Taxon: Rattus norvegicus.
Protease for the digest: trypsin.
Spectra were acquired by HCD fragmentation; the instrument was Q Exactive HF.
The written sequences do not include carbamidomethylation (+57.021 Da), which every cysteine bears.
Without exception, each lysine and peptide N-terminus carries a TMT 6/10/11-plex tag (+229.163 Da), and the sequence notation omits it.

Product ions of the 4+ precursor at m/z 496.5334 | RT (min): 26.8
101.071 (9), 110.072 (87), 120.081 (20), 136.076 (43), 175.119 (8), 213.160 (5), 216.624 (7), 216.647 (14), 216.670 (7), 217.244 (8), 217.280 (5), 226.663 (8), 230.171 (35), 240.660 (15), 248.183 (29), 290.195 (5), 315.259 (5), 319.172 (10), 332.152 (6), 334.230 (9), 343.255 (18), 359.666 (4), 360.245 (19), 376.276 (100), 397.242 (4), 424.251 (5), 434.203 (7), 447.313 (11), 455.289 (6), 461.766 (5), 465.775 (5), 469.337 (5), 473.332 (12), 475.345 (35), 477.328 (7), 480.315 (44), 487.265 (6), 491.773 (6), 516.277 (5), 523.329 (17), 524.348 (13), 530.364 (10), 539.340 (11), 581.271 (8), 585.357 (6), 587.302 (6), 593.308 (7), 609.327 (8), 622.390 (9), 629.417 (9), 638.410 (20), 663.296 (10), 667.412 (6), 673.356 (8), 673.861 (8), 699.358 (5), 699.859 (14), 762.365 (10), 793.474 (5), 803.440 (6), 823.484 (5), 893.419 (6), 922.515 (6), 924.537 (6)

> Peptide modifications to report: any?
No modification to report.

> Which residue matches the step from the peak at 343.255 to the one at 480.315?
Gap of 137.060 observed, consistent with residue mass 137.059 for histidine (H).

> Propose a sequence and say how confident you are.
IHVVDEHTGQYVK
Confidence: near certain
Could also be: none close

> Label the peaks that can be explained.
Q immonium 101.071 | H immonium 110.072 | Y immonium 136.076 | cleaved tag 230.171 | b2++ 240.660 | b3++ 290.195 | a1 315.259 | b1 343.255 | y1 376.276 | b5++ 397.242 | b6++ 461.766 | y2 475.345 | b2 480.315 | y8-NH3++ 587.302 | b9++ 609.327 | y3 638.410 | b10++ 673.356 | b10++ iso1 673.861 | b5 793.474 | y5 823.484 | b6 922.515 | y6 924.537
Likely interfering peptide: LNQHNHFFHFDGSR [z=4] - y1 175.119 | y3 319.172 | y4 434.203 | y5 581.271 | b3 585.357